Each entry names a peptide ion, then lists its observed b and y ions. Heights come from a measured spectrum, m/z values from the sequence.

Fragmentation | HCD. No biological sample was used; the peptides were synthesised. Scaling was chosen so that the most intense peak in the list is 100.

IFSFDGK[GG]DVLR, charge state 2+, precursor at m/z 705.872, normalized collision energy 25
```
175.1190=10.0% "y_1",
261.1598=44.0% "b_2",
288.2030=7.0% "y_2",
348.1918=18.0% "b_3",
387.2714=7.0% "y_3",
458.7460=5.0% "y_7^2",
502.2984=12.0% "y_4",
532.2802=14.0% "y_8^2",
575.7962=79.0% "y_9^2",
610.2871=9.0% "b_5",
649.3304=67.0% "y_10^2",
744.4363=6.0% "y_5",
801.4577=34.0% "y_6",
909.4465=5.0% "b_7",
916.4847=43.0% "y_7",
1024.4734=4.0% "b_8",
1063.5531=29.0% "y_8",
1123.5419=3.0% "b_9",
1150.5851=100.0% "y_9",
1236.6259=5.0% "b_10",
1297.6536=8.0% "y_10"
```

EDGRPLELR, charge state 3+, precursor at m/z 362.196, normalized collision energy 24
```
175.1190=18.8% "y_1",
288.2030=70.3% "y_2",
314.1949=40.6% "y_5^2",
392.2454=7.8% "y_6^2",
417.2456=100.0% "y_3",
420.7561=100.0% "y_7^2",
478.2696=54.7% "y_8^2",
530.3297=29.7% "y_4",
627.3824=31.2% "y_5",
668.3362=3.1% "b_6"
```

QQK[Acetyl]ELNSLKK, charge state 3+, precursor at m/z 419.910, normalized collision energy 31
```
147.1128=68.0% "y_1",
238.1656=16.0% "y_4^2",
257.1244=27.0% "b_2",
275.2078=55.0% "y_2",
295.1870=10.0% "y_5^2",
351.7291=16.0% "y_6^2",
388.2918=27.0% "y_3",
416.2504=4.0% "y_7^2",
427.2299=21.0% "b_3",
475.3239=100.0% "y_4",
501.3031=40.0% "y_8^2",
556.2726=27.0% "b_4",
589.3668=91.0% "y_5",
702.4509=27.0% "y_6",
831.4935=16.0% "y_7"
```

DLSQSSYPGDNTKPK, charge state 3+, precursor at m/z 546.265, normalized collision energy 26
```
229.1183=31.0% "b_2",
244.1656=9.0% "y_2",
316.1503=6.0% "b_3",
372.2605=1.0% "y_3",
428.7298=44.0% "y_8^2",
444.2089=2.0% "b_4",
473.3082=1.0% "y_4",
510.2614=9.0% "y_9^2",
531.2409=2.0% "b_5",
553.7775=7.0% "y_10^2",
587.3511=4.0% "y_5",
597.2935=38.0% "y_11^2",
661.3228=13.0% "y_12^2",
702.3781=3.0% "y_6",
704.8388=100.0% "y_13^2",
759.3995=6.0% "y_7",
856.4523=42.0% "y_8",
1019.5156=4.0% "y_9",
1106.5476=3.0% "y_10",
1193.5797=7.0% "y_11"
```

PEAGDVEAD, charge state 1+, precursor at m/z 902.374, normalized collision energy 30
```
227.1026=35.0% "b_2",
298.1397=31.0% "b_3",
355.1612=13.0% "b_4",
470.1881=100.0% "b_5",
569.2566=31.0% "b_6",
698.2991=29.0% "b_7",
769.3363=19.0% "b_8"
```

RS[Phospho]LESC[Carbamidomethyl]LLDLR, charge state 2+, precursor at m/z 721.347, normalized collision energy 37
```
175.1190=16.0% "y_1",
288.2030=100.0% "y_2",
324.1068=4.0% "b_2",
403.2299=2.0% "y_3",
566.2334=1.0% "b_4",
629.3981=1.0% "y_5",
789.4287=2.0% "y_6",
876.4608=8.0% "y_7",
1005.5034=4.0% "y_8",
1118.5874=5.0% "y_9",
1154.4912=3.0% "b_9"
```

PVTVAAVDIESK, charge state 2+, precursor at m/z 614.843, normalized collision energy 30
```
147.1128=2.9% "y_1",
197.1284=76.8% "b_2",
234.1448=21.7% "y_2",
298.1761=50.7% "b_3",
363.1874=7.2% "y_3",
397.2445=17.4% "b_4",
468.2816=7.2% "b_5",
476.2715=14.5% "y_4",
539.3188=4.3% "b_6",
591.2985=14.5% "y_5",
690.3668=17.4% "y_6",
761.4039=39.1% "y_7",
832.4411=68.1% "y_8",
931.5095=27.5% "y_9",
1032.5571=100.0% "y_10",
1131.6256=13.0% "y_11"
```

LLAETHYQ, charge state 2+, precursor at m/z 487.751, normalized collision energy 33
```
147.0764=5.0% "y_1",
227.1754=33.0% "b_2",
298.2125=2.0% "b_3",
310.1397=14.0% "y_2",
447.1987=35.0% "y_3",
548.2463=31.0% "y_4",
677.2889=17.0% "y_5",
748.3260=100.0% "y_6",
861.4101=23.0% "y_7"
```

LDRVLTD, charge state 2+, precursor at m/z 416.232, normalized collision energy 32
```
134.0448=76.0% "y_1",
235.0925=64.0% "y_2",
349.7134=10.0% "b_6^2",
385.2194=25.0% "b_3",
484.2878=34.0% "b_4",
597.3719=100.0% "b_5",
603.3461=20.0% "y_5",
698.4196=31.0% "b_6",
718.3730=51.0% "y_6"
```

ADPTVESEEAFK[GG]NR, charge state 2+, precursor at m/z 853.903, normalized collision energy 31
```
175.1190=10.0% "y_1",
289.1619=13.0% "y_2",
385.1718=14.0% "b_4",
484.2402=11.0% "b_5",
531.2997=21.0% "y_3",
613.2828=11.0% "b_6",
661.8204=4.0% "y_10^2",
678.3682=30.0% "y_4",
749.4053=33.0% "y_5",
760.8706=52.0% "y_12^2",
878.4479=32.0% "y_6",
1007.4905=27.0% "y_7",
1094.5225=82.0% "y_8",
1223.5651=100.0% "y_9",
1322.6335=31.0% "y_10",
1423.6812=9.0% "y_11"
```

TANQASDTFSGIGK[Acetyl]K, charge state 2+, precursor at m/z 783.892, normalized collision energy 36
```
147.1128=18.0% "y_1",
173.0921=33.0% "b_2",
287.1350=20.0% "b_3",
317.2183=33.0% "y_2",
374.2398=100.0% "y_3",
415.1936=14.0% "b_4",
486.2307=5.0% "b_5",
487.3239=20.0% "y_4",
544.3453=44.0% "y_5",
631.3774=54.0% "y_6",
778.4457=30.0% "y_7",
879.4935=32.0% "y_8",
994.5204=23.0% "y_9",
1081.5524=56.0% "y_10",
1152.5895=39.0% "y_11",
1280.6481=3.0% "y_12"
```

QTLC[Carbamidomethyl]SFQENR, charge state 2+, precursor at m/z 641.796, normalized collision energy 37
```
175.1190=27.0% "y_1",
230.1135=20.0% "b_2",
289.1619=46.0% "y_2",
343.1976=10.0% "b_3",
418.2045=24.0% "y_3",
470.7007=2.0% "y_7^2",
546.2631=32.0% "y_4",
693.3315=42.0% "y_5",
780.3635=100.0% "y_6",
940.3942=92.0% "y_7",
1053.4781=60.0% "y_8",
1154.5259=13.0% "y_9"
```